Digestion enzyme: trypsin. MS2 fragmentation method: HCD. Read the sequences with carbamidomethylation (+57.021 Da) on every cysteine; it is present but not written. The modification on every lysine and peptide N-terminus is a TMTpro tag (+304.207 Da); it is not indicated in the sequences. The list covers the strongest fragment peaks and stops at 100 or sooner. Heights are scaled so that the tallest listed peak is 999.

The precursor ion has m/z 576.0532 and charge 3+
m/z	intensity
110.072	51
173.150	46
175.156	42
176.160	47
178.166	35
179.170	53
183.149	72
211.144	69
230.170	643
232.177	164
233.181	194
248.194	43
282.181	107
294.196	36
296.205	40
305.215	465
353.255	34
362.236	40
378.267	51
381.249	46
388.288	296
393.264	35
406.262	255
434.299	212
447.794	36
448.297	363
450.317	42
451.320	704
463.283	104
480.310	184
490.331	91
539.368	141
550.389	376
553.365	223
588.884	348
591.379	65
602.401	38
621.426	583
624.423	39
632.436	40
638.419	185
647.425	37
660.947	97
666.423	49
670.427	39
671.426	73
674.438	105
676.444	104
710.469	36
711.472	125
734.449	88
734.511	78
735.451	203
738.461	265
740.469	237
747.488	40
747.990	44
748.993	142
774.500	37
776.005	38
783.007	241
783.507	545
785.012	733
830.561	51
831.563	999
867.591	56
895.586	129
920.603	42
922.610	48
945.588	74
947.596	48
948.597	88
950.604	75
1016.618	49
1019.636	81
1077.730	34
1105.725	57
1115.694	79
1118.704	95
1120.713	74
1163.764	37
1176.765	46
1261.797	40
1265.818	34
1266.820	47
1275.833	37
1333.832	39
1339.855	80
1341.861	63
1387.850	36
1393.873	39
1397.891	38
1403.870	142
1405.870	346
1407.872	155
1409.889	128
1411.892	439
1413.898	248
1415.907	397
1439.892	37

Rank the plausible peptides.
TGKPIAVK
Probability: 0.99

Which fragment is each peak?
{"int(PIA)": 282.181, "whole tag": 305.215, "a1": 378.267, "int(PIAV)": 381.249, "b1": 406.262, "b3(2+)": 448.297, "y1": 451.320, "b2": 463.283, "y2": 550.389, "b5(2+)": 553.365, "b6(2+)": 588.884, "y3": 621.426, "y6(2+)": 632.436, "b7(2+)": 638.419, "y7(2+)": 660.947, "y4": 734.511, "y5": 831.563, "a3": 867.591, "b3": 895.586, "a5": 1077.730, "b5": 1105.725, "b6": 1176.765, "b7": 1275.833}

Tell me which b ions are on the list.
b1, b2, b3, b5, b6 and b7.

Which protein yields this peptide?
Cold shock domain-containing protein E1 (CSDE1, O75534, Homo sapiens), residues 79 to 86.